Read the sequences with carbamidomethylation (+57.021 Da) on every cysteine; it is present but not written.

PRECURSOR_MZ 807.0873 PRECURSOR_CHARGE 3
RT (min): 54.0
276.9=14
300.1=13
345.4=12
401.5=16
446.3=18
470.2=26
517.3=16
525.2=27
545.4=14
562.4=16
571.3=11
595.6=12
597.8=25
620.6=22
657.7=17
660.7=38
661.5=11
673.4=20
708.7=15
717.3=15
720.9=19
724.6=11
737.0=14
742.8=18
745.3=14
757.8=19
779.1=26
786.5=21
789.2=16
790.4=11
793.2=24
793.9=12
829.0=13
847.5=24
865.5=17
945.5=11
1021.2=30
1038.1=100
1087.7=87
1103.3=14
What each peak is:
ion	m/z
y(15)++	793.9
y(18)++	945.5
y(20)++	1038.1
y(21)++	1087.7
b(7)-NH3	745.3
y(6) or y(12)++	673.4
Proposed peptide: NMVNATMAGLAELTTVEEVAAKR
Probability: 0.90
Modified residues: none
Monoisotopic mass: 2418.2247 Da
Precursor mass error: +6.4 ppm
Cleavages seen: 4 of 22

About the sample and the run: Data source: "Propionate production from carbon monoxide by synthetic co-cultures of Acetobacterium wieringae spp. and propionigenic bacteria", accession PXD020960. The study's record names Acetobacterium wieringae and Anaerotignum neopropionicum DSM 3847. Sample conditions: strain: Acetobacterium wieringae strain JM + Anaerotignum neopropionicum DSM 3847; material: cell pellet; treatment: carbon monoxide with 20 mM acetate; medium: basal medium with 1 mM formate, 0.1 g/L yeast extract, 20 mM acetate, CO/N2/CO2 (50:30:20) headspace; time: day 15; extract: SDS lysate, in-gel trypsin digest; fraction: gel slice 1. The proteins had been digested by trypsin. For these measurements the instrument was LTQ Orbitrap and fragmentation was done by CID. Expect fragment mass errors of up to 0.5 m/z.